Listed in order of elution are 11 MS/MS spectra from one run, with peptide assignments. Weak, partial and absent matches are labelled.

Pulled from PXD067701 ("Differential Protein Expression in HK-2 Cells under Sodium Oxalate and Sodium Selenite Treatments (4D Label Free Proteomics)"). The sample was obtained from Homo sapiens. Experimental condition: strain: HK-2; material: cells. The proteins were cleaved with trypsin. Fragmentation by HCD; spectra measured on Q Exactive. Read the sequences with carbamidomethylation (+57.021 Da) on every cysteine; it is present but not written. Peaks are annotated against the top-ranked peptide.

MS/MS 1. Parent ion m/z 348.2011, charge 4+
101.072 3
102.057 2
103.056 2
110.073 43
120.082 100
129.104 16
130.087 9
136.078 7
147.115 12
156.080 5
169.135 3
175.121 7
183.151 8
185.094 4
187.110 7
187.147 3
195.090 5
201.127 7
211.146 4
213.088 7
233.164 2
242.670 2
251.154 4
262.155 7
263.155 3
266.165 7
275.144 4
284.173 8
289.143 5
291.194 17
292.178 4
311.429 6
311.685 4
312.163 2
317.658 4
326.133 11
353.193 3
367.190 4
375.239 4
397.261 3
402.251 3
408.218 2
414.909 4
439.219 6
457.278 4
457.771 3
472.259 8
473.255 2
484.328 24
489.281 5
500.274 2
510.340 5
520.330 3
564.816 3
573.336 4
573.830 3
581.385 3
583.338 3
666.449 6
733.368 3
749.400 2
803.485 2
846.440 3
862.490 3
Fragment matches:
147.115	y1 +K
284.173	y2 +H
397.261	y3 +I
510.340	y4 +L
666.449	y6 +GV
803.485	y7 +H
402.251	y7++
573.336	y10++ +DVQ
414.909	y11+++ +P
129.104	y1-H2O
130.087	y1-NH3
266.165	y2-H2O
457.771	y8-NH3++
564.816	y10-NH3++
185.094	int. PD-CO
195.090	int. HG
213.088	int. PD
251.154	int. IH
101.072	imm. Q
110.073	imm. H
120.082	imm. F
Peptide candidates:
1) FPDVQHGVLIHK | almost certain
Precursor error: +13.5 ppm; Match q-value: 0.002; Protein match: Serine protease HTRA2, mitochondrial (HTRA2, O43464); Residues the ladder does not order: D3-Q5, G7-V8

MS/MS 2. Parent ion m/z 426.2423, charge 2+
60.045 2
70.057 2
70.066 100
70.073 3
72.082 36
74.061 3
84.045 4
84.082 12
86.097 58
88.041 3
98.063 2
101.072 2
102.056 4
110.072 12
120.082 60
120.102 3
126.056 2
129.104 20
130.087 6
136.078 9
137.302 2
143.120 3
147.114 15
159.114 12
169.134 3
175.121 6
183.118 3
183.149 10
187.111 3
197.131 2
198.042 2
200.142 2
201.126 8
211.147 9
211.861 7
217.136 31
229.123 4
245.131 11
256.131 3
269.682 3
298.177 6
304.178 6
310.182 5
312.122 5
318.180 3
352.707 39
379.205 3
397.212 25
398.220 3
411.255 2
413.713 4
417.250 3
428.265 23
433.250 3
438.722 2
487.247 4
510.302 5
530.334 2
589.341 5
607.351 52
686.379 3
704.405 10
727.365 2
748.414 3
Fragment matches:
147.114	y1 +K
310.182	y2 +Y
397.212	y3 +S
510.302	y4 +L
607.351	y5 +P
304.178	y5++
704.405	y6 +P
352.707	y6++
245.131	b2 +FP
129.104	y1-H2O
130.087	y1-NH3
379.205	y3-H2O
589.341	y5-H2O
217.136	a2
183.149	int. PL-CO
201.126	int. LS
211.147	int. PL
298.177	int. PLS
60.045	imm. S
70.066	imm. P
84.082	imm. K-NH3
86.097	imm. L/I
120.082	imm. F
136.078	imm. Y
Peptide candidates:
1) FPPLSYK | almost certain
Precursor error: +13.1 ppm; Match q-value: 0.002; Protein match: Pre-mRNA-processing-splicing factor 8 (PRPF8, Q6P2Q9); Residues the ladder does not order: none

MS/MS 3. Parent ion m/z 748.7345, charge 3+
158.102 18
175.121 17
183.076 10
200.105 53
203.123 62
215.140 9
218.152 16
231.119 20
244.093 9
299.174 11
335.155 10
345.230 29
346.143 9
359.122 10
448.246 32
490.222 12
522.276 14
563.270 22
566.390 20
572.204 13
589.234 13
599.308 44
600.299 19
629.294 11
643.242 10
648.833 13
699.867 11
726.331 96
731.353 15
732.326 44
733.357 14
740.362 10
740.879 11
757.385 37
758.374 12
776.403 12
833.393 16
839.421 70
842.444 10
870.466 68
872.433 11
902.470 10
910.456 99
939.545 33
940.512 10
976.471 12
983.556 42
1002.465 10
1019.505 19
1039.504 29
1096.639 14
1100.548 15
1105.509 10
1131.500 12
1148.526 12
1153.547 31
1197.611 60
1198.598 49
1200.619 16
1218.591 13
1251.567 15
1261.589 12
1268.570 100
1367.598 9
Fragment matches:
218.152	y2 +AK
776.403	y6
1019.505	y8 +DQ
757.385	b6
870.466	b7 +I
983.556	b8 +I
1096.639	b9 +L
1002.465	y8-NH3
1131.500	y9-NH3
740.362	b6-NH3
Peptide candidates:
1) KLEEEQIILEDQNCK[Carbamyl]LAK | less likely
2) KLEEEQIILEDQNCKLAK[Carbamyl] | less likely

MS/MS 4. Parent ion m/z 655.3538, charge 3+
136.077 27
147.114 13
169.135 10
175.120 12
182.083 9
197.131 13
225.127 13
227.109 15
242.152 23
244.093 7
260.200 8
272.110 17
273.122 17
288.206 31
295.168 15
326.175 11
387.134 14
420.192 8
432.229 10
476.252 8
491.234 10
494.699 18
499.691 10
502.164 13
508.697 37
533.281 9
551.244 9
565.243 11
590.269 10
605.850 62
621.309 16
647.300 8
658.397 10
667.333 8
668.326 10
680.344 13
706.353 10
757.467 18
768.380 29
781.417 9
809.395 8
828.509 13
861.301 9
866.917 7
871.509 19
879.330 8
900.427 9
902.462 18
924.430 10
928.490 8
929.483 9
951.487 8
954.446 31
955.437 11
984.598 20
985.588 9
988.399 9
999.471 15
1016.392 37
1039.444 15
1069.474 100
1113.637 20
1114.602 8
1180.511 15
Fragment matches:
175.120	y1 +R
288.206	y2 +L
757.467	y7
828.509	y8 +A
900.427	b7
999.471	b8 +V
491.234	b8-H2O++
680.344	b12-H2O++
Peptide candidates:
1) EQLRDEEVHAGLGELLR | more likely than not

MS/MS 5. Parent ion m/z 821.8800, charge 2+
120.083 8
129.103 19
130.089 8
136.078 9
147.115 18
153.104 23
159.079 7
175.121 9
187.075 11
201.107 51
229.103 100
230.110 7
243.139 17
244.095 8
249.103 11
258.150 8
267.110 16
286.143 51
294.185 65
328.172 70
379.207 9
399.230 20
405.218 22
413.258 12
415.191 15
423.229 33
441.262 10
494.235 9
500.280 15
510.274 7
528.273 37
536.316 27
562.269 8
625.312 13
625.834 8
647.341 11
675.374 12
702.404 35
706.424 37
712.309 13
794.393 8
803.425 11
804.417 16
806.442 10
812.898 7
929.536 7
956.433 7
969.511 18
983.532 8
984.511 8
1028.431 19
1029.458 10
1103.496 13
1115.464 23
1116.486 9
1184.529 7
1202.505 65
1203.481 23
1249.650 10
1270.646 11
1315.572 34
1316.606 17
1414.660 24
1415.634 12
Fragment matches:
147.115	y1 +K
379.207	y3 +TM
494.235	y4 +D
712.309	y6 +SM
1028.431	y9 +GMQ
1115.464	y10 +S
1202.505	y11 +S
1315.572	y12 +I
1414.660	y13 +V
229.103	b2 +PM
328.172	b3 +V
441.262	b4 +I
129.103	y1-H2O
130.089	y1-NH3
510.274	b5-H2O
201.107	a2
Peptide candidates:
1) PMVISSGMQSMDTMK | almost certain
Precursor error: +13.4 ppm; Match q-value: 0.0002; Protein match: N-acetylneuraminate-9-phosphate synthase (NANS, Q9NR45); Residues the ladder does not order: P1-M2, G7-Q9, S10-M11, T13-M14

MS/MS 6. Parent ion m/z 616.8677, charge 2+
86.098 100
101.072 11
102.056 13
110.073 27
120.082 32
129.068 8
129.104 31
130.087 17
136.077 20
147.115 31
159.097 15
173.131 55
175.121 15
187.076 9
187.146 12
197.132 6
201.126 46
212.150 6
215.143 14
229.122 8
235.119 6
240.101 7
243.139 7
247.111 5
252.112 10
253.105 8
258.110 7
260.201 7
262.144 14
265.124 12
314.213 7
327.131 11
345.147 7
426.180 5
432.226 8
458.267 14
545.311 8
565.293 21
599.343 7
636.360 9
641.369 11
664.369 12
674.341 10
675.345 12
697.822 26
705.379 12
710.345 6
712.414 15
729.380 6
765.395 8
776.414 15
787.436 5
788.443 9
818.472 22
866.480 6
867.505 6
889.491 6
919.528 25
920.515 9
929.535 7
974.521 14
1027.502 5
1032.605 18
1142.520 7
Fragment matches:
147.115	y1 +K
260.201	y2 +I
818.472	y8
919.528	y9 +T
1032.605	y10 +L
201.126	b2 +SI
314.213	b3 +L
787.436	b8
129.104	y1-H2O
130.087	y1-NH3
173.131	a2
86.098	imm. L/I
102.056	imm. E
Peptide candidates:
1) SILTGESVSVIK | highly likely
Precursor error: +15.0 ppm; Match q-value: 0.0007; Residues the ladder does not order: S1-I2, G5-V8, S9-V10

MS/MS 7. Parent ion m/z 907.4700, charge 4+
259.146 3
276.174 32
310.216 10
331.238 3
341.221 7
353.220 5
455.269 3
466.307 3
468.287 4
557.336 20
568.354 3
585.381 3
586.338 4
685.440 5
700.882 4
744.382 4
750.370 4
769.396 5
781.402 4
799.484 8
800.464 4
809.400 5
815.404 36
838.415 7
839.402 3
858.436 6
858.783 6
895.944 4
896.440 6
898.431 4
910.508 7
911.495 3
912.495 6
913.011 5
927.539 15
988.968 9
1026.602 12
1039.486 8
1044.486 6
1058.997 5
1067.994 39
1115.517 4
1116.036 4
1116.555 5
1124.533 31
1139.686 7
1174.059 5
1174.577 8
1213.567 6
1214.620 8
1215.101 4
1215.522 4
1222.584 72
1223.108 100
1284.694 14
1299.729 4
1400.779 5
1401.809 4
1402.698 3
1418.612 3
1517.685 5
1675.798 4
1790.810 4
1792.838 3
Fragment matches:
331.238	y3 +AIK
557.336	y5 +PE
927.539	y8 +QNK
1026.602	y9 +V
1139.686	y10 +L
1299.729	y11 +C
1400.779	y12 +T
700.882	y12++
1675.798	y14 +CD
838.415	y14++
1790.810	y15 +D
988.968	y16++ +W
1039.486	y17++ +T
1067.994	y18++ +G
1124.533	y19++ +I
1174.059	y20++ +V
1222.584	y21++ +P
815.404	y21+++
910.508	y8-NH3
455.269	y8-H2O++
1058.997	y18-H2O++
1115.517	y19-H2O++
1116.036	y19-NH3++
310.216	int. PVI
341.221	int. LVQ
468.287	int. PVIGT
Peptide candidates:
1) SASGTGFGDKFKPVIGTWDCDTCLVQNKPEAIK | highly likely
Precursor error: +26.6 ppm; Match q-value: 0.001; Protein match: Nuclear pore complex protein Nup153 (NUP153, P49790); Residues the ladder does not order: S1-K12, C20-D21, Q26-K28, P29-E30, A31-K33

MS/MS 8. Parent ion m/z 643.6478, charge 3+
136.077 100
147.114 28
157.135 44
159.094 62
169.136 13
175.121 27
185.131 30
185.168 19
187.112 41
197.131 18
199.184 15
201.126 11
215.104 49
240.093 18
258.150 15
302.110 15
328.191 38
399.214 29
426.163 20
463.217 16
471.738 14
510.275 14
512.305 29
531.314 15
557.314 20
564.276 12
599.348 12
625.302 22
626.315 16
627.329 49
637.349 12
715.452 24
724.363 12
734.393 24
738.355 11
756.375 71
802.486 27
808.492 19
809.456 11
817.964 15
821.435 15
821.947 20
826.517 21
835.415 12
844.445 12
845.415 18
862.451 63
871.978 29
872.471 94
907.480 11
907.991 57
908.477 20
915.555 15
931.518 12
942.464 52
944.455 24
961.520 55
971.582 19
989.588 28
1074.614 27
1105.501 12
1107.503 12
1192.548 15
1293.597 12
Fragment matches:
175.121	y1 +R
510.275	y4 +ATY
625.302	y5 +D
724.363	y6 +V
944.455	y8 +GY
1107.503	y9 +Y
136.077	imm. Y
Peptide candidates:
1) IGGSGSSYIYGYVDATYR | highly likely
Precursor error: +13.7 ppm; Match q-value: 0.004; Protein match: Proteasome subunit beta type-6 (PSMB6, P28072); Residues the ladder does not order: I1-I9, G11-Y12, A15-Y17

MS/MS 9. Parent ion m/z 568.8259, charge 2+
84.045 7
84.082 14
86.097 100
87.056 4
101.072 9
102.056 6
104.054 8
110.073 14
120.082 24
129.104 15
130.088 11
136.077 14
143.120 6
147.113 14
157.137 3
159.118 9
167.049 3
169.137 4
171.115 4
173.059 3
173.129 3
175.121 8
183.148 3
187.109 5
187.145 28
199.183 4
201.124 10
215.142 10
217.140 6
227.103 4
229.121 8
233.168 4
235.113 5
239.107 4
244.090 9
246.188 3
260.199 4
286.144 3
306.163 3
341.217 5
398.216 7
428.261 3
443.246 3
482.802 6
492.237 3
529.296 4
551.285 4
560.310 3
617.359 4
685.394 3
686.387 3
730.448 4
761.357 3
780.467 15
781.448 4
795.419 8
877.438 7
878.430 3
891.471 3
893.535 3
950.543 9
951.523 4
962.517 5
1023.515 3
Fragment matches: none made
Peptide candidates: no peptide assigned

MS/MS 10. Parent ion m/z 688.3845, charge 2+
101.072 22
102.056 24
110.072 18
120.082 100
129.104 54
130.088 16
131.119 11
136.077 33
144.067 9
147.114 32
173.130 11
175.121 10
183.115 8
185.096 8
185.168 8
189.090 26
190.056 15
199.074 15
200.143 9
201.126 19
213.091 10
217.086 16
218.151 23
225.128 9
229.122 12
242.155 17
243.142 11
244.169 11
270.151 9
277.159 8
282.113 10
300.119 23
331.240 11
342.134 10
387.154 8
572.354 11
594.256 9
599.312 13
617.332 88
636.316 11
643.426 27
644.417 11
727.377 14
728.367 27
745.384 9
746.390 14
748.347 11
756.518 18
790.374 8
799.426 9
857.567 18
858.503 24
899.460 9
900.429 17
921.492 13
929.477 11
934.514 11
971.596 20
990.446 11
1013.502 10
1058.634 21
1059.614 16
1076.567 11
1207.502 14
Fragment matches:
147.114	y1 +K
218.151	y2 +A
331.240	y3 +L
643.426	y6 +AQL
756.518	y7 +L
857.567	y8 +T
971.596	y9 +N
1058.634	y10 +S
217.086	b2 +DT
129.104	y1-H2O
130.088	y1-NH3
200.143	y2-H2O
201.126	y2-NH3
199.074	b2-H2O
300.119	b3-H2O
387.154	b4-H2O
189.090	a2
101.072	imm. Q
Peptide candidates:
1) DTTSNTLAQLLAK | almost certain
Precursor error: +13.8 ppm; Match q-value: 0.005; Protein match: Caveolae-associated protein 3 (CAVIN3, Q969G5); Residues the ladder does not order: D1-T2, A8-L10

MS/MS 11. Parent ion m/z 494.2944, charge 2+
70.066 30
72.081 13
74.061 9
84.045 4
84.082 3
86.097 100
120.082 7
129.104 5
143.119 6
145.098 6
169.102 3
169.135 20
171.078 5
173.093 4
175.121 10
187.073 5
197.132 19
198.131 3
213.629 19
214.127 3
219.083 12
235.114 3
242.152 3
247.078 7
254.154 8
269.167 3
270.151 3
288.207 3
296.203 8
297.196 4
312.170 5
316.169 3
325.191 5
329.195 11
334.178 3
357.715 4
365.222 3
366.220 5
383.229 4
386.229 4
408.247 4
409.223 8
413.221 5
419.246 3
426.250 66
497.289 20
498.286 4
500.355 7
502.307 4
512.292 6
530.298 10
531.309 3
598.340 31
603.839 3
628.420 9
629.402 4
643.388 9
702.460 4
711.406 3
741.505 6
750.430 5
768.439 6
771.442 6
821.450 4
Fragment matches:
175.121	y1 +R
288.207	y2 +L
500.355	y4 +VL
628.420	y5 +Q
741.505	y6 +L
247.078	b2 +DM
219.083	a2
72.081	imm. V
84.045	imm. Q-NH3
86.097	imm. L/I
Peptide candidates:
1) DMLQVLLR | more likely than not